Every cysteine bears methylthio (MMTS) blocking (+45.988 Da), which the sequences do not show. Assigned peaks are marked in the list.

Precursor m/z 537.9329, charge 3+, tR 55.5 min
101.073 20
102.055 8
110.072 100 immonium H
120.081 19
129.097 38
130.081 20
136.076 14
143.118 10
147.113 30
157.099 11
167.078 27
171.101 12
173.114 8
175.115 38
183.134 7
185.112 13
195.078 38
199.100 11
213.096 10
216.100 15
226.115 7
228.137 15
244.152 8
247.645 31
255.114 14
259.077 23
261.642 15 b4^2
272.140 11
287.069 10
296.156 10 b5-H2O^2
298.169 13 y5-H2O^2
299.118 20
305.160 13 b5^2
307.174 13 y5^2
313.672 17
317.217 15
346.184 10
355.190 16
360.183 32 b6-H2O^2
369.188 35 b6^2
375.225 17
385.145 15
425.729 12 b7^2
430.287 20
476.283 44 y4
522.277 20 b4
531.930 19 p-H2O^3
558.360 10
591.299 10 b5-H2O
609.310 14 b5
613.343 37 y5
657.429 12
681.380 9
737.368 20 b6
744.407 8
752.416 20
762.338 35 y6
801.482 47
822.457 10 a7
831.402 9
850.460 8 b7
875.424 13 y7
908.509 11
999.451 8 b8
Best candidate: DRLHSQLCHTSLR
ID confidence: 0.99
Modified residues: only the fixed ones | Molecular formula: C65H110N24O20S2 | Calculated mass: 1610.7770 Da | Mass error: -0.1 ppm | Share of listed intensity explained: 40% | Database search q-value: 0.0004 | Measured neutral mass: 1610.777 Da | Order not fixed by the main ion series: D1-H4, T10-R13

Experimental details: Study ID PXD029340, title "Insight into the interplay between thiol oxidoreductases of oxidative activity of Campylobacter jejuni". The biological material was derived from Campylobacter jejuni subsp. jejuni 81116. Experimental condition: strain: 81116; genome: CP000814; material: cells; extract: periplasmic proteins (osmotic shock, TCA precipitation); medium: BHI with 5% fetal bovine serum; time: 16-18 h; setting: microaerobic, 37 °C. The peptides come from proteins digested with trypsin. Instrument: Q Exactive.